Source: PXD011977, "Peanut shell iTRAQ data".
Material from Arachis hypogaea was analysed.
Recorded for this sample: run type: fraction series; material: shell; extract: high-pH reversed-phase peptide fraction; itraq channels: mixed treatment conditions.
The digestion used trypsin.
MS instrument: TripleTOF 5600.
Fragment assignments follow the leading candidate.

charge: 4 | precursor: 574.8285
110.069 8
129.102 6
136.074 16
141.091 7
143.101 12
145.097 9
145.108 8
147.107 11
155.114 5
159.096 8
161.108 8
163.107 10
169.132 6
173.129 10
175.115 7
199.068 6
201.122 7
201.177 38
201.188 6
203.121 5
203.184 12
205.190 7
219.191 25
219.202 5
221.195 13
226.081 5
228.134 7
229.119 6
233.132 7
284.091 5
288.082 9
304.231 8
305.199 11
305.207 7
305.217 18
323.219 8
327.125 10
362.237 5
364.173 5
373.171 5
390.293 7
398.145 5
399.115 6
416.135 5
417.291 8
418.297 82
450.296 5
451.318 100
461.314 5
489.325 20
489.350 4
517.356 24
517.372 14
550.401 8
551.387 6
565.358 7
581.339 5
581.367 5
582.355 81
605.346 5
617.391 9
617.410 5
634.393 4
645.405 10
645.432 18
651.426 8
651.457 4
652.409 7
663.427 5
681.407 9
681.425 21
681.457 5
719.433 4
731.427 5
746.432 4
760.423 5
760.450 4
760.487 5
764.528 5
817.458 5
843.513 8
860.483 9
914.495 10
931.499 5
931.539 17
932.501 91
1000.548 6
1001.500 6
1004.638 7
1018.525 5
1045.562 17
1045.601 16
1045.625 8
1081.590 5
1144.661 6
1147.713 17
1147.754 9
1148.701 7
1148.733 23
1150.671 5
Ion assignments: 418.297 = b1; 451.318 = y1; 489.325 = b2; 581.339 = y8-H2O^2+; 617.391 = b3; 651.426 = y3; 746.432 = b4; 764.528 = y4; 860.483 = b5; 914.495 = b6-NH3; 931.499 = b6; 1000.548 = b7-H2O
What it could be:
  (itraq8)-LAQENASVQDTALTVK(itraq8): 99%
Modified residues: an iTRAQ 8-plex tag on the N-terminus and an iTRAQ 8-plex tag on K16
Theoretical neutral mass: 2295.2895 Da
Error: -2.0 ppm
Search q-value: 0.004
Stretches of unproven order: S7-A12, T14-V15